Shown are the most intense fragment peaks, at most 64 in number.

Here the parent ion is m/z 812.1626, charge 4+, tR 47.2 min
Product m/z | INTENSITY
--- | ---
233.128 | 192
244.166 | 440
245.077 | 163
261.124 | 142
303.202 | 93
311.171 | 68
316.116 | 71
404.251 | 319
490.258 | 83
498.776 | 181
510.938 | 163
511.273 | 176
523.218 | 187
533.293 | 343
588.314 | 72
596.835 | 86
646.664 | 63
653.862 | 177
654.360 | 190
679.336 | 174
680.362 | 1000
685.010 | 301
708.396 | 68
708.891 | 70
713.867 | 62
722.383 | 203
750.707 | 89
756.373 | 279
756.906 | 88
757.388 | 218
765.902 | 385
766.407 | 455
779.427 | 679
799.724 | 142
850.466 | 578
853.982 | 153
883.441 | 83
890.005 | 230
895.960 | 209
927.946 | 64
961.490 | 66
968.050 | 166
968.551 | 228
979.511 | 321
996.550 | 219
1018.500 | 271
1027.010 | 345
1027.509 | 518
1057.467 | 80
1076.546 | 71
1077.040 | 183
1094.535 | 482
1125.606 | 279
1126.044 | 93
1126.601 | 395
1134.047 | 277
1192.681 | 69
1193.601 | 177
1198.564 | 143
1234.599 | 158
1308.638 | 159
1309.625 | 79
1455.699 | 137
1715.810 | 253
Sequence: KADVPRETVPVNHSPYFDVDEAVFETGVK
Reliability: 0.99
PTMs: none | Theoretical neutral mass: 3244.6041 Da | Backbone bonds with an ion: 16 of 28 | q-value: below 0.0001 | Protein's organism: Caulobacter vibrioides
Peak assignments: 233.128 -> internal PY-CO, 245.077 -> internal DE, 261.124 -> internal PY, 303.202 -> y_3, 311.171 -> internal PVN, 316.116 -> internal DEA, 404.251 -> y_4, 490.258 -> y_9^2+, 498.776 -> b_9^2+, 510.938 -> b_14^3+, 511.273 -> b_14^3+ isotope, 523.218 -> internal PYFD, 533.293 -> y_5, 588.314 -> b_11-NH3^2+, 596.835 -> b_11^2+, 646.664 -> b_17^3+, 653.862 -> b_12^2+, 654.360 -> b_12^2+ isotope, 680.362 -> y_6, 685.010 -> b_18^3+, 713.867 -> b_13-NH3^2+, 722.383 -> b_13^2+, 750.707 -> y_20^3+, 756.373 -> b_20^3+, 756.906 -> b_14-H2O^2+, 757.388 -> b_14-NH3^2+, 765.902 -> b_14^2+, 766.407 -> b_14^2+ isotope, 779.427 -> y_7, 850.466 -> y_8, 895.960 -> b_16^2+, 961.490 -> y_9-H2O, 968.551 -> a_9, 979.511 -> y_9, 996.550 -> b_9, 1018.500 -> b_18-NH3^2+, 1027.010 -> b_18^2+, 1027.509 -> b_18^2+ isotope, 1076.546 -> b_19^2+, 1094.535 -> y_10, 1134.047 -> b_20^2+, 1192.681 -> b_11, 1193.601 -> y_11, 1198.564 -> b_21^2+, 1308.638 -> y_12, 1455.699 -> y_13, 1715.810 -> y_15

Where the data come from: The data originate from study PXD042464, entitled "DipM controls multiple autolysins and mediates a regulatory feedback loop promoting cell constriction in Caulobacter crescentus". The sample was prepared from Caulobacter vibrioides. The sample: strain: NA1000 derivative; material: cells; extract: anti-FLAG co-immunoprecipitation after formaldehyde crosslinking. Digestion of the proteins employed trypsin. The peptide ions were fragmented by HCD; the mass spectrometer was Q Exactive Plus.